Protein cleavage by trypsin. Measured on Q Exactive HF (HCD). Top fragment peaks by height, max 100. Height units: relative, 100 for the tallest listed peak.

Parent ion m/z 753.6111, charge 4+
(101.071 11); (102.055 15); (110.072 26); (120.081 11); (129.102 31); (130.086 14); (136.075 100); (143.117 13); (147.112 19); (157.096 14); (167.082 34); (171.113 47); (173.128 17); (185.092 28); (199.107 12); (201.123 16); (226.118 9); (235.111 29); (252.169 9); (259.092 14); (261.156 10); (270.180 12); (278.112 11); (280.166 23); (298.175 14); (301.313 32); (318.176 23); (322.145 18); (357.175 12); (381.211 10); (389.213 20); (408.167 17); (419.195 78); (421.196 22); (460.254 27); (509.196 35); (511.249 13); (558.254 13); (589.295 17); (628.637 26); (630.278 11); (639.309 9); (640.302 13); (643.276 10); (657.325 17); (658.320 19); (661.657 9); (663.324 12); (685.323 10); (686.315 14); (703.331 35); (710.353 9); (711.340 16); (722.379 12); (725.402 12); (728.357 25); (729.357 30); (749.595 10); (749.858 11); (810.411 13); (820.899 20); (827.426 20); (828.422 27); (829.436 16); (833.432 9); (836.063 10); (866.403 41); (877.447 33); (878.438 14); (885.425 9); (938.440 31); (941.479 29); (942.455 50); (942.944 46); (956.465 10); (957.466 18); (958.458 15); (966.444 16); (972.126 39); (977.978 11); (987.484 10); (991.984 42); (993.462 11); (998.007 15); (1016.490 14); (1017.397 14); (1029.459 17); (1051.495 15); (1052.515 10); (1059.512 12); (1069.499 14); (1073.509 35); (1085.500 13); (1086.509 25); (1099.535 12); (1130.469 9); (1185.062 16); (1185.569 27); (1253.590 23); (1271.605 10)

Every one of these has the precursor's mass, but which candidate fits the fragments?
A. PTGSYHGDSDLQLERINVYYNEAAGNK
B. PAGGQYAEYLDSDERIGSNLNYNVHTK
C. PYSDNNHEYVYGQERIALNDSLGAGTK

Pick A, PTGSYHGDSDLQLERINVYYNEAAGNK.

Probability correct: 0.99
Matched peaks:
147.11	y1
261.16	y2
318.18	y3
389.21	y4
460.25	y5
589.30	y6
703.33	y7
866.40	y8
1029.46	y9
820.90	y14++
877.45	y15++
941.48	y16++
998.01	y17++
1185.06	y21++
1253.59	y22++
836.06	y22+++
938.44	y25+++
972.13	y26+++
199.11	b2
643.28	b6
322.15	b6++
408.17	b8++
1017.40	b10
509.20	b10++
1130.47	b11
686.32	b13++
885.43	b16++
942.46	b17++
628.64	b17+++
991.98	b18++
661.66	b18+++
1073.51	b19++
129.10	y1-H2O
130.09	y1-NH3
685.32	y7-H2O
171.11	a2
278.11	internal YN
357.18	internal DLQ
101.07	Imm-Q
102.06	Imm-E
110.07	Imm-H
136.08	Imm-Y
1185.57	y21++ isotope